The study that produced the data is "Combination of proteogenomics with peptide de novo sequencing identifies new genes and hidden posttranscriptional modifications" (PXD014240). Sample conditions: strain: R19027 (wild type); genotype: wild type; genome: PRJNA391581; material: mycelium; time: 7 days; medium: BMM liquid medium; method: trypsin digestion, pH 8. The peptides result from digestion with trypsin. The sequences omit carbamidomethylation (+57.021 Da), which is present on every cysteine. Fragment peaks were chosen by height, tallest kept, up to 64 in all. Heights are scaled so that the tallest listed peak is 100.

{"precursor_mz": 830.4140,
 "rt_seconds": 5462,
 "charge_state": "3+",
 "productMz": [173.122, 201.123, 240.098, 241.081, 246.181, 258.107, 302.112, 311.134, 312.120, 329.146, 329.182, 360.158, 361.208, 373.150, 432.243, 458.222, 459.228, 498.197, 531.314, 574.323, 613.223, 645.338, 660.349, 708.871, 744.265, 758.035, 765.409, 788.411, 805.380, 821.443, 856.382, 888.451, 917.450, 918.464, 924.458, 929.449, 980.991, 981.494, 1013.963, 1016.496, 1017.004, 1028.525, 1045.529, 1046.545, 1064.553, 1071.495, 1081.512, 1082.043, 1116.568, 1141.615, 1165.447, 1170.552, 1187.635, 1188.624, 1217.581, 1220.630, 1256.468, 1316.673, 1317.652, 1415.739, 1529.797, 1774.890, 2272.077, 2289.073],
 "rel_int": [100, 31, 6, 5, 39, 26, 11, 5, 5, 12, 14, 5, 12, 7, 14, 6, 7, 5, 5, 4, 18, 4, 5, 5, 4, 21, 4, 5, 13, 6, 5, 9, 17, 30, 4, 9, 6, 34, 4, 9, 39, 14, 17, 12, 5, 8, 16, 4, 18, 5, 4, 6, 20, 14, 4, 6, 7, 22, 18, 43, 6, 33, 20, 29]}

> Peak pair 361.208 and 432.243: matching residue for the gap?
Gap: 71.035 | Match: alanine (A) | Residue mass: 71.037

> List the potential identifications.
SIQEAWDMIVEAAKEQEVADVK (99%)

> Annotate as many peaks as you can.
y13 at 1415.739, y2 at 246.181, y16 at 1774.890, b2 at 201.123, y20 at 2289.073, int(QE) at 258.107, y12 at 1316.673, y11 at 1187.635, y20-NH3 at 2272.077, y10 at 1116.568, y8 at 917.450, y9-NH3 at 1028.525, b3 at 329.182, y4 at 432.243, int(QEA) at 329.146, y3 at 361.208, int(WD) at 302.112, y18++ at 1016.496, y8++ at 459.228, int(AWD) at 373.150, b4 at 458.222, y17++ at 980.991, int(QE-H2O) at 240.098, y15-H2O++ at 821.443, y5 at 531.314, int(DMI) at 360.158, y7 at 788.411, int(QEA-H2O) at 311.134, y6 at 660.349

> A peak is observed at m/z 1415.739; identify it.
m/z 1415.739, ion y13, the last 13 residues (VEAAKEQEVADVK), charge 1+.

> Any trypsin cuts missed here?
1, after K14.

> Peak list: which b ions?
b2, b3 and b4.

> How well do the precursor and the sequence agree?
Calculation gives m/z 830.4125, hence an error of +1.9 ppm.